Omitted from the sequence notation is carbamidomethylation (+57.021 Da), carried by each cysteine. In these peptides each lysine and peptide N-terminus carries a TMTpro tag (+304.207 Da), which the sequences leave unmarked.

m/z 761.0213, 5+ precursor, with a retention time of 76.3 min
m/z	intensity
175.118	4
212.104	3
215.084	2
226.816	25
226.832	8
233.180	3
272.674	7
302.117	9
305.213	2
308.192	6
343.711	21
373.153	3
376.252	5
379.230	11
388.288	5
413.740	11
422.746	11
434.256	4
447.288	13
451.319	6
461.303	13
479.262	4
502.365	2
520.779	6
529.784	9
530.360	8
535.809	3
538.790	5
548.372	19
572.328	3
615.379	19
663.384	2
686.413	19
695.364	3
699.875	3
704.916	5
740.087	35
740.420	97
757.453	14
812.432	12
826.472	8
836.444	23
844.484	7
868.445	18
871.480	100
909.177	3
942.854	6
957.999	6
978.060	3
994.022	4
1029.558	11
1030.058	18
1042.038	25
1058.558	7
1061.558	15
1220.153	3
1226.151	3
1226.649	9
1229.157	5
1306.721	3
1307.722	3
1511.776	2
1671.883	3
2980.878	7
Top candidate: AAPAAASMTIPKPAYQGPAGAAEERVPMIGIR
Confidence in the match: 98%
Chemical formula: C156[13C]14H280N42[15N]4O47S2; Calculated mass: 3800.0727 Da; Error: -0.7 ppm; Intensity explained: 36%; Backbone bonds with an ion: 15 of 31; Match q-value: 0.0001; Order not shown by the fragments: P3-A4, P11-K12, P13-A14, Y15-Q16, G17-A19, G20-E23, E24-I31
Assigned peaks: 175.118 y1, 535.809 y9++, 699.875 y13++, 812.432 y16++, 957.999 y18++, 1042.038 y20++, 1306.721 y22++, 871.480 y22+++, 909.177 y23+++, 942.854 y24+++, 376.252 b1, 447.288 b2, 615.379 b4, 686.413 b5, 757.453 b6, 844.484 b7, 572.328 y5-NH3, 826.472 b7-H2O, 1058.558 b9-H2O, 305.213 whole tag

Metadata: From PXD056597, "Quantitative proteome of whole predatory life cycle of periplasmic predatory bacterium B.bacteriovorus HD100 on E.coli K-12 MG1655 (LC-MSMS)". The biological material was derived from Bdellovibrio bacteriovorus HD100. The sample: strain: HD100 and K-12 MG1655; material: cell pellet; genotype: wild type; medium: Ca/HEPES buffer. Enzymatic digestion was performed using trypsin. Instrument of acquisition: Orbitrap Fusion Lumos.